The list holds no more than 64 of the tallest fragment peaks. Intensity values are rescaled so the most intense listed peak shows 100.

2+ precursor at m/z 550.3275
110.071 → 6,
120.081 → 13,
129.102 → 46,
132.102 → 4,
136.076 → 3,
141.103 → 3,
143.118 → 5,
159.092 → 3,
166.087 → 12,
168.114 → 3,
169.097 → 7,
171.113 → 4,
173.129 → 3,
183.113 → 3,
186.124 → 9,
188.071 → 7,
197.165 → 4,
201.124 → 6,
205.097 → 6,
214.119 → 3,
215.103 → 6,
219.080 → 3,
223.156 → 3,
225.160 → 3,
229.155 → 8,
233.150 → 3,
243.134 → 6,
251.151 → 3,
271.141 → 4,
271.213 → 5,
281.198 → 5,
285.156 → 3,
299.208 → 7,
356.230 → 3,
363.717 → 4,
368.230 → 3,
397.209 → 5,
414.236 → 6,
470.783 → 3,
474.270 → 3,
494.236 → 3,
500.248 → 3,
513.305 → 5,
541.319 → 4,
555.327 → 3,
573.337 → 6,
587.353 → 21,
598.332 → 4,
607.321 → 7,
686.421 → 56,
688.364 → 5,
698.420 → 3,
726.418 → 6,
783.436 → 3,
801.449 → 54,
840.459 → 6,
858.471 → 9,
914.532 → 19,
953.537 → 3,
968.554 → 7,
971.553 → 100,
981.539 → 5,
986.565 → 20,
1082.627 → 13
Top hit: KGIDVGRIEL
Confidence: confident
Not ruled out: none
Theoretical neutral mass: 1098.6397 Da | Mass error: +0.7 ppm | Bonds covered: 7 of 9 | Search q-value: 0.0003 | Protein: Acyl-CoA dehydrogenase family member 9, mitochondrial (acdh-13, H2KYN3) | Residues: 267-276 | Organism: Caenorhabditis elegans | Measured neutral mass: 1098.640 Da
Assignments:
y1: 132.102
int GI-CO: 143.118
b2-H2O: 168.114
b2-NH3: 169.097
int GI: 171.113
b2: 186.124
int DV: 215.103
y2-H2O: 243.134
a3: 271.213
b3-H2O: 281.198
b3: 299.208
b7++: 363.717
b4-NH3: 397.209
b4: 414.236
b5: 513.305
prec-H2O++: 541.319
y5: 587.353
y6: 686.421
y7-H2O: 783.436
y7: 801.449
y8: 914.532
y9-H2O: 953.537
b9: 968.554
y9: 971.553

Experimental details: Sample: Caenorhabditis elegans. Experimental condition: strain: syp-4::ha(ie29); gfp::cosa-1(meIs8); genotype: HA-tagged SYP-4, GFP-tagged COSA-1; material: meiotic nuclei from germline; time: young adult (48 hours after L1); medium: peptone-enriched nematode growth medium with E. coli OP50; treatment: bait: anti-HA antibody (SYP-4::HA); extract: anti-HA immunoprecipitation, in-gel digestion. Protein digestion was performed with chymotrypsin.